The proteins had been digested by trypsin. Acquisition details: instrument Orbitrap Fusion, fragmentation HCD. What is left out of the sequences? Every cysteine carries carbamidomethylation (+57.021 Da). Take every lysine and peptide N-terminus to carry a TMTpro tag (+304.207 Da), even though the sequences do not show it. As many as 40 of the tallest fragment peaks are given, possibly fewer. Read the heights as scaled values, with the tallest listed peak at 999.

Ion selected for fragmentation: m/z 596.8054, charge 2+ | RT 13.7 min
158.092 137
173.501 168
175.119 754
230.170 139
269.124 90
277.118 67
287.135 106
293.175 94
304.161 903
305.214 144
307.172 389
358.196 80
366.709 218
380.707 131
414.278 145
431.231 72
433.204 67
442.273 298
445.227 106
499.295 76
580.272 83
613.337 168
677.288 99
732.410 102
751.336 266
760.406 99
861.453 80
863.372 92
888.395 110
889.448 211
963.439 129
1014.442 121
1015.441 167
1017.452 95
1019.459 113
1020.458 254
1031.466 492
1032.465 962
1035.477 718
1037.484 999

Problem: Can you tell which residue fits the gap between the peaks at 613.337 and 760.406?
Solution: A gap of 147.069 fits phenylalanine (F), residue mass 147.068.

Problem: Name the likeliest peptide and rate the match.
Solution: HGNFEER (99%)

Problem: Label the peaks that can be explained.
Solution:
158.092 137 y1-NH3
173.501 168 ?
175.119 754 y1
230.170 139 ?
269.124 90 ?
277.118 67 ?
287.135 106 y2-NH3
293.175 94 ?
304.161 903 y2
305.214 144 tag ion
307.172 389 ?
358.196 80 ?
366.709 218 ?
380.707 131 b4²⁺
414.278 145 a1
431.231 72 ?
433.204 67 y3
442.273 298 b1
445.227 106 b5²⁺
499.295 76 b2
580.272 83 y4
613.337 168 b3
677.288 99 y5-NH3
732.410 102 a4
751.336 266 y6
760.406 99 b4
861.453 80 a5
863.372 92 ?
888.395 110 ?
889.448 211 b5
963.439 129 ?
1014.442 121 ?
1015.441 167 ?
1017.452 95 ?
1019.459 113 ?
1020.458 254 ?
1031.466 492 ?
1032.465 962 ?
1035.477 718 ?
1037.484 999 ?

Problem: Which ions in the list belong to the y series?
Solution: y1, y2, y3, y4 and y6.